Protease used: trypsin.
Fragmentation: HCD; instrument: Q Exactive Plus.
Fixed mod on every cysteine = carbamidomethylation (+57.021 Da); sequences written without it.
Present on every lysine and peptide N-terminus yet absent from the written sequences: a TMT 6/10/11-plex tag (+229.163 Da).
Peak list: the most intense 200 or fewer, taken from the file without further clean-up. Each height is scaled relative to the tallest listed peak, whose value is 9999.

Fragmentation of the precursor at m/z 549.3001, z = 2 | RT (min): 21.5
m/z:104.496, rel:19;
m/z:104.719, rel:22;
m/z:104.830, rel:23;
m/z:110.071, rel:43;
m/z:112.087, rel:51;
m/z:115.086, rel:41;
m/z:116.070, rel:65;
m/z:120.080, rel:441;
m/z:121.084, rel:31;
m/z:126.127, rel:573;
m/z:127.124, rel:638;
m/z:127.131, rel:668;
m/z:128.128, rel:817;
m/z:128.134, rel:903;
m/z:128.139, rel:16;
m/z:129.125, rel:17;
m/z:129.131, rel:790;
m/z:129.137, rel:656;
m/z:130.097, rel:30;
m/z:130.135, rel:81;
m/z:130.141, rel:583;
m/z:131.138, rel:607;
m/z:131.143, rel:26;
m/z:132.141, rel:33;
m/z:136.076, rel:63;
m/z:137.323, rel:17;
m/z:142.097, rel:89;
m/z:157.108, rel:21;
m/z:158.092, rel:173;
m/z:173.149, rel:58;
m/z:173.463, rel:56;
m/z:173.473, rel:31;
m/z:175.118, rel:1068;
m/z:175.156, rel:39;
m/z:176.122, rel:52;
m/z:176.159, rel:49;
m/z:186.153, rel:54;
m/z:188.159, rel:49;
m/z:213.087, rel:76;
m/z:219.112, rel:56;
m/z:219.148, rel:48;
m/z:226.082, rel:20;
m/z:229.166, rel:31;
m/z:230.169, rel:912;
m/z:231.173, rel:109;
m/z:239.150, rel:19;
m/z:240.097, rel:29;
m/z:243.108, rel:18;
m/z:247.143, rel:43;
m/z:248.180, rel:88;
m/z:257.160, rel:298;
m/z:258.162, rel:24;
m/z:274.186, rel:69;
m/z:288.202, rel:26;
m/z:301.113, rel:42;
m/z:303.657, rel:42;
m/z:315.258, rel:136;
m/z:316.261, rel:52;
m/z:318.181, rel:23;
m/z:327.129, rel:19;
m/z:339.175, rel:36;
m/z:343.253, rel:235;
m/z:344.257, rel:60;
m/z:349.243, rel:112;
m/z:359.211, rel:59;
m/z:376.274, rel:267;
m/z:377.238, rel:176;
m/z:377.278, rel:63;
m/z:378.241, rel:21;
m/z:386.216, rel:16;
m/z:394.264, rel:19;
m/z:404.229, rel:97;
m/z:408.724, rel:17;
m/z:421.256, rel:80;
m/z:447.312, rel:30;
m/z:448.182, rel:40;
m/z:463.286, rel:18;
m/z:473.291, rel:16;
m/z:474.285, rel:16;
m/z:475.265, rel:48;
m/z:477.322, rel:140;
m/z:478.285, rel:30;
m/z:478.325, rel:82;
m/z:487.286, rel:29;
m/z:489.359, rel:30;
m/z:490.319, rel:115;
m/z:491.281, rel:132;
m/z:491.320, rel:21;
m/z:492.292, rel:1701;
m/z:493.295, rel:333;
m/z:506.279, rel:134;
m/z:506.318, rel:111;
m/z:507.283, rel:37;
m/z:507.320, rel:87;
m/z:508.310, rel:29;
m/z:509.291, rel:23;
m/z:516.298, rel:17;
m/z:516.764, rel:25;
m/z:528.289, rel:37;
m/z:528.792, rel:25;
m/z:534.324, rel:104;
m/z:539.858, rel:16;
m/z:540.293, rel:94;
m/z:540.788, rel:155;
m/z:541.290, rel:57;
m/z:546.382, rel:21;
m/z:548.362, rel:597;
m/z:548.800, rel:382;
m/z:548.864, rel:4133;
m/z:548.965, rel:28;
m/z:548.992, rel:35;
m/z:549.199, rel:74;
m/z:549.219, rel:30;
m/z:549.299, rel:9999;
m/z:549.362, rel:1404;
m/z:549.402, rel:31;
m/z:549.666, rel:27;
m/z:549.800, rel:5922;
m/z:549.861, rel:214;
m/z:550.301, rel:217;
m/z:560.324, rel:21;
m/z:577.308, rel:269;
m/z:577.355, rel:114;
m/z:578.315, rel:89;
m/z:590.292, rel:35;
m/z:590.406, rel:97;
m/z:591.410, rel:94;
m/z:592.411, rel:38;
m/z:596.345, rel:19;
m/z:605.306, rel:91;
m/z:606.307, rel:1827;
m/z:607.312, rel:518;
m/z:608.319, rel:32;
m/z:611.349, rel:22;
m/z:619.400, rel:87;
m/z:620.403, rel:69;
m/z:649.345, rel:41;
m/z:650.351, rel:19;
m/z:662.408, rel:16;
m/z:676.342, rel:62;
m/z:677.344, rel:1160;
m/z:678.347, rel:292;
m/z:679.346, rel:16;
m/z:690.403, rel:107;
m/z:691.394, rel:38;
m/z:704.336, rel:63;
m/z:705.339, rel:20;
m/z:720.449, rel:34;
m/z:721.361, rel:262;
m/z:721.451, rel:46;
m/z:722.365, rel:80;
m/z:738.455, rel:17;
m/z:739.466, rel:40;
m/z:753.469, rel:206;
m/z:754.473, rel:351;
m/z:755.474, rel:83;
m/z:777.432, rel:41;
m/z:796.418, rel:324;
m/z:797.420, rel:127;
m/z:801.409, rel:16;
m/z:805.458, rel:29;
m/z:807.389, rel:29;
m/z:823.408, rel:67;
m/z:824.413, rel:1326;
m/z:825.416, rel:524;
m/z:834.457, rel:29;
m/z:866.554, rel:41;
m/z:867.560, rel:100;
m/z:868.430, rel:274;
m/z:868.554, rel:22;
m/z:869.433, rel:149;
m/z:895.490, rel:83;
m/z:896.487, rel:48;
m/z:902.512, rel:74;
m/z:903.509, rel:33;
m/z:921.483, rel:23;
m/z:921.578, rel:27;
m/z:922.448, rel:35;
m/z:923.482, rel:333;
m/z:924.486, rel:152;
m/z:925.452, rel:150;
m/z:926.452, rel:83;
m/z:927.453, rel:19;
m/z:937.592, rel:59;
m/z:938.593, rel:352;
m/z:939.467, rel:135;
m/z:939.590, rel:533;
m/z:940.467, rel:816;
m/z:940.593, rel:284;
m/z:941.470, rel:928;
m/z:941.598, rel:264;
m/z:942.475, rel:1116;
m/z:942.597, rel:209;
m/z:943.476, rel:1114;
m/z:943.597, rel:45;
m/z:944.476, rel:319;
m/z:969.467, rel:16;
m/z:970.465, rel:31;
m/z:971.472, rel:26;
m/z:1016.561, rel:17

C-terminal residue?
It is arginine (R).

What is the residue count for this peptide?
Residues: 7.

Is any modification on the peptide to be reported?
No modifications to list.

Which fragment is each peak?
175.118,y(1) +R
274.186,y(2) +V
421.256,y(3) +F
492.292,y(4) +A
721.361,y(6) +ND
377.238,b(1) +F
491.281,b(2) +N
606.307,b(3) +D
677.344,b(4) +A
824.413,b(5) +F
923.482,b(6) +V
157.108,y(1)-H2O
158.092,y(1)-NH3
257.160,y(2)-NH3
404.229,y(3)-NH3
474.285,y(4)-H2O
475.265,y(4)-NH3
590.292,y(5)-NH3
704.336,y(6)-NH3
807.389,b(5)-NH3
349.243,a(1)
463.286,a(2)
649.345,a(4)
796.418,a(5)
895.490,a(6)
540.293,prec-H2O 2+
540.788,prec-NH3 2+
549.299,prec 2+
219.112,internal AF
219.148,internal FV-CO
247.143,internal FV
301.113,internal NDA
318.181,internal AFV
448.182,internal NDAF
112.087,Imm-R-NH3
120.080,Imm-F
230.169,tag ion
126.127,reporter
127.124,reporter
127.131,reporter
128.128,reporter
128.134,reporter
128.139,reporter
129.125,reporter
129.131,reporter
129.137,reporter
130.135,reporter
130.141,reporter
131.138,reporter
131.143,reporter
121.084,Imm-F isotope
132.141,reporter isotope
176.122,y(1) isotope
231.173,tag ion isotope
258.162,y(2)-NH3 isotope
378.241,b(1) isotope
493.295,y(4) isotope
541.290,prec-NH3 2+ isotope
607.312,b(3) isotope
608.319,b(3) 2nd isotope
650.351,a(4) isotope
678.347,b(4) isotope
679.346,b(4) 2nd isotope
705.339,y(6)-NH3 isotope
722.365,y(6) isotope
797.420,a(5) isotope
825.416,b(5) isotope
896.487,a(6) isotope
924.486,b(6) isotope

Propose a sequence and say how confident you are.
FNDAFVR - firm, 99%

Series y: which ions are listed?
y1, y2, y3, y4 and y6.

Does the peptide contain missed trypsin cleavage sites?
None present.

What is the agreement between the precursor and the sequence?
Calculated m/z 549.3007 implies an error of -1.1 ppm.

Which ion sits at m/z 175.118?
What appears at m/z 175.118 is y(1), namely the last residue (R), charge 1+.